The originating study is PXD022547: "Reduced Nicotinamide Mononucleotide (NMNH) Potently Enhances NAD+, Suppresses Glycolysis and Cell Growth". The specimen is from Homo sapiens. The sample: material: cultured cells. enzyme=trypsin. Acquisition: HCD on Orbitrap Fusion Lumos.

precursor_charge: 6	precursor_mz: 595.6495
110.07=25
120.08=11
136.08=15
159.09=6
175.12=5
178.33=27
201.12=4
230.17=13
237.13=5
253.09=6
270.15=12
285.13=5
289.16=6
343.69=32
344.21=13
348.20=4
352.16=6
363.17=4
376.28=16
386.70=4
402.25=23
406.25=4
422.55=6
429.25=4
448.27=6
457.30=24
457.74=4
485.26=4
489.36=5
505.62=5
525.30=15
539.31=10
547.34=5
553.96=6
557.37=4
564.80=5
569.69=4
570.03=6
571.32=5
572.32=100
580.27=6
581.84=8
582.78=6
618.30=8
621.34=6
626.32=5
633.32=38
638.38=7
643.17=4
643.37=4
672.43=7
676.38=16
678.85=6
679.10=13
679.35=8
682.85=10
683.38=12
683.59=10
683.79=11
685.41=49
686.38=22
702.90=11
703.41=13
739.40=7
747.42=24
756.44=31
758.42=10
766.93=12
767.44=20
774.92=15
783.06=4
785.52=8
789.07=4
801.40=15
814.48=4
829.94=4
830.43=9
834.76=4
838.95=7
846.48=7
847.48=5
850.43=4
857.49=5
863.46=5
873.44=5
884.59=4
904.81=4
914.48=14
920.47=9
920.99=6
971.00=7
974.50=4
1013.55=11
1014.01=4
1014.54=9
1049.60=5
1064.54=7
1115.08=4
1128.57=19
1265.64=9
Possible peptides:
* (tmt)-NIDLATPLHHTWTYQALVHDVLDFHLNR: almost certain, 99%
PTMs: a TMT 6/10/11-plex tag on the N-terminus | Elemental formula: C161[13C]4H247N44[15N]O44 | Theoretical neutral mass: 3567.8578 Da | Precursor mass error: -1.3 ppm | Explained intensity: 59% | Source protein: Sec1 family domain-containing protein 1 (SCFD1, Q8WVM8) | Neutral mass: 3567.853 Da
Peak identities:
572.32 → b3
685.41 → b4
633.32 → y10^2
343.69 → y5^2
756.44 → b5
110.07 → immonium H
457.30 → b2
402.25 → y3
686.38 → y5
1128.57 → y9
801.40 → y6
774.92 → y13^2
136.08 → immonium Y
914.48 → y7
344.21 → b1
230.17 → intact tag
270.15 → y4^2
120.08 → immonium F
1013.55 → y8
682.85 → y11^2
539.31 → y4
1265.64 → y10
830.43 → y14-NH3^2
920.47 → y15^2
838.95 → y14^2
971.00 → y16^2
739.40 → y12^2
352.16 → internal VHD
253.09 → internal HD
422.55 → y10^3
289.16 → y2
159.09 → immonium W
564.80 → y9^2
285.13 → internal FH
857.49 → b6
175.12 → y1
834.76 → y20^3
457.74 → y7^2
348.20 → internal PLH
485.26 → internal PLHH
789.07 → y19^3
829.94 → y14-H2O^2
363.17 → internal YQA
904.81 → y22^3